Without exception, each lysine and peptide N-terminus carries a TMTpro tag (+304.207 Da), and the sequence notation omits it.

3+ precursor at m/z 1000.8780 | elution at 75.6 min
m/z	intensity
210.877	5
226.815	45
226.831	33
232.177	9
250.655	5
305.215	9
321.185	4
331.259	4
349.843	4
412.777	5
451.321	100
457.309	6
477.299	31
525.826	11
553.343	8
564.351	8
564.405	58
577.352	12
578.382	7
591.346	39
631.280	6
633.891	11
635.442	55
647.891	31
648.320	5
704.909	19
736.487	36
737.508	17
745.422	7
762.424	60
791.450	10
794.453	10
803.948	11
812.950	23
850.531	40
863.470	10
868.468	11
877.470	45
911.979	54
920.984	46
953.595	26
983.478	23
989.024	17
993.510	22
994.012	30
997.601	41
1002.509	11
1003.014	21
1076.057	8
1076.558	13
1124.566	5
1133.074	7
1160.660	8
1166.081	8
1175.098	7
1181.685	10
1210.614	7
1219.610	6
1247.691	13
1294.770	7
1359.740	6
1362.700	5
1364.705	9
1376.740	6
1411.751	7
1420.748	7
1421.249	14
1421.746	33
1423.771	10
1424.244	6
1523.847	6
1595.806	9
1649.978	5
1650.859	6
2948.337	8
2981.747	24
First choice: KSEPMLNDTESYFNTAIK 99%
Modifications: only the fixed ones | Formula: C115[13C]21H217N25[15N]6O41S | Theoretical neutral mass: 2999.6096 Da | Bonds covered: 16 of 17 | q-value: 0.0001 | Neutral mass: 2999.612 Da
Peak labels: y1 = 451.321 | y2 = 564.405 | y3 = 635.442 | y4 = 736.487 | y5 = 850.531 | y6 = 997.601 | y7 = 1160.660 | y8 = 1247.691 | y9 = 1376.740 | b2++ = 412.777 | b3 = 953.595 | b3++ = 477.299 | b4++ = 525.826 | b5 = 1181.685 | b5++ = 591.346 | b6 = 1294.770 | b6++ = 647.891 | b7++ = 704.909 | b8 = 1523.847 | b8++ = 762.424 | b9++ = 812.950 | b10++ = 877.470 | b11++ = 920.984 | b12++ = 1002.509 | b13++ = 1076.057 | b14++ = 1133.074 | b9-H2O++ = 803.948 | b10-H2O++ = 868.468 | b11-H2O++ = 911.979 | b12-H2O++ = 993.510 | b12-NH3++ = 994.012 | b14-NH3++ = 1124.566 | whole tag = 305.215 | b12++ 13C = 1003.014 | b13++ 13C = 1076.558

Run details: The enzyme used for digestion was trypsin. Measured on Orbitrap Fusion Lumos.